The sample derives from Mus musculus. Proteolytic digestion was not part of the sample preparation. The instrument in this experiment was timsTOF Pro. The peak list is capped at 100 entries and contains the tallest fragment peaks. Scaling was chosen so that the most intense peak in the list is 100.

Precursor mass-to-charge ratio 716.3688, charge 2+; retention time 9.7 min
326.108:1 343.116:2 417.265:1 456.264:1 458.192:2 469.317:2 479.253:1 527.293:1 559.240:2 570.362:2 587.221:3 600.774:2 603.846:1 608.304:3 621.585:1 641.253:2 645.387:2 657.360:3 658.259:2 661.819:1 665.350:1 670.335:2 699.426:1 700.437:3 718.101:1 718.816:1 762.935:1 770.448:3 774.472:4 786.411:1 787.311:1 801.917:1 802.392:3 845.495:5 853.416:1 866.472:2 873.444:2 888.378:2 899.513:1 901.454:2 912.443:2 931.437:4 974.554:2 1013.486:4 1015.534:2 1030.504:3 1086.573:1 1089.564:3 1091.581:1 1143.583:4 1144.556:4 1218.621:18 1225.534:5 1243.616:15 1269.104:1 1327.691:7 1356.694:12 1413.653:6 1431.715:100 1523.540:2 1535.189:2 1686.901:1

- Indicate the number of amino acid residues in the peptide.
  Residues: 13.

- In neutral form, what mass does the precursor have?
  First m/z − 1.00728, then × 2: 1430.723 Da.

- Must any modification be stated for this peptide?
  None to report.

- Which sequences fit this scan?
  NVEDEAETKKVLG
Probability: 0.99

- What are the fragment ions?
  - b4, 458.192
- a5, 559.240
- b5, 587.221
- b6-NH3, 641.253
- b6, 658.259
- b12-NH3^2, 670.335
- y7, 774.472
- b7, 787.311
- y8, 845.495
- y9, 974.554
- y10, 1089.564
- b10, 1144.556
- y11, 1218.621
- b11, 1243.616
- b12, 1356.694

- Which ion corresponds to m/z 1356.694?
  m/z 1356.694 is assigned as b12, that is, the first 12 residues (NVEDEAETKKVL), charge 1+.